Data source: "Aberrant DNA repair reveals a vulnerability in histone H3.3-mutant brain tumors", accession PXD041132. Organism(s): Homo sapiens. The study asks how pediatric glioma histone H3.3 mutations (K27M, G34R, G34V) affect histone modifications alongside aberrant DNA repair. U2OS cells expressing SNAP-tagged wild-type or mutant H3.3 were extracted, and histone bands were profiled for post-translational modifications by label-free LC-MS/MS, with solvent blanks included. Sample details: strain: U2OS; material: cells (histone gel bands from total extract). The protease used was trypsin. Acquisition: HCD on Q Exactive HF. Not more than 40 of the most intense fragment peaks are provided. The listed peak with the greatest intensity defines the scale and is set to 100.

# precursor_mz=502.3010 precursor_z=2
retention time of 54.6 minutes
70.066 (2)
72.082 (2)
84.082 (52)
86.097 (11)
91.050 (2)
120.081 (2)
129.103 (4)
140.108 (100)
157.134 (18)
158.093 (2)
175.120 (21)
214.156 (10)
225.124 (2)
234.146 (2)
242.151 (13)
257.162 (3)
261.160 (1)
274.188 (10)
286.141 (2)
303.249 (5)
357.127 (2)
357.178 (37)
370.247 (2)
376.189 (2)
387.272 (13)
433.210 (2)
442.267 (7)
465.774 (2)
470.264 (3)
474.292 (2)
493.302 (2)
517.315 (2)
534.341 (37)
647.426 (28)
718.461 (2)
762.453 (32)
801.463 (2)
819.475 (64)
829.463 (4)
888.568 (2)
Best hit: K(+56.03)GDIFLVR
Probability correct: 80%
Other possibilities: (+56.03)-KGDIFLVR 5%
Same sequence; the site is what is uncertain.
Taxon: Homo sapiens
Observed mass: 1002.587 Da
Annotated peaks (first sequence):
ion	m/z
y1	175.120
y2	274.188
y3	387.272
y4	534.341
y5	647.426
y6	762.453
y7	819.475
b2	242.151
b3	357.178
b4	470.264
y1-NH3	158.093
y2-NH3	257.162
y3-NH3	370.247
y4-NH3	517.315
y7-H2O	801.463
b2-NH3	225.124
a1	157.134
a2	214.156
a4	442.267
precursor-H2O²⁺	493.302
internal IF	261.160
internal GDI	286.141
internal DIF	376.189
internal GDIF	433.210
imm(V)	72.082
imm(L/I)	86.097
imm(F)	120.081